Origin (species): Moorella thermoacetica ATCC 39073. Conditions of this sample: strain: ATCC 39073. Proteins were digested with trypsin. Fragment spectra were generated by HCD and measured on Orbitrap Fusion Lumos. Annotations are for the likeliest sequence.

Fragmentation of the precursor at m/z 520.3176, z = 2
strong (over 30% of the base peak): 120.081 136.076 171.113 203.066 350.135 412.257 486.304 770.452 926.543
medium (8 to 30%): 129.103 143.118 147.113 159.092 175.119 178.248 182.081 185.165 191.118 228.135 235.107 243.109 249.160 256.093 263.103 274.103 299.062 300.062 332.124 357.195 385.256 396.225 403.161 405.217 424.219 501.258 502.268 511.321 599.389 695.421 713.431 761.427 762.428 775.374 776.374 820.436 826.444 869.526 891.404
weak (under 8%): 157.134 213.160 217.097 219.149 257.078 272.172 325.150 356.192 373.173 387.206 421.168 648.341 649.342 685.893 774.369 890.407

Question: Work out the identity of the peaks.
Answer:
y1	175.12
y3	385.26
y4	486.30
y5	599.39
y6	713.43
y7	770.45
y8	869.53
y9	926.54
b2	171.11
y6-H2O	695.42
b5-NH3	424.22
a2	143.12

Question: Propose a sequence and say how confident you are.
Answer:
* LGVGNITPLR, confident, 99%

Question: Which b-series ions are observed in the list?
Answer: b2.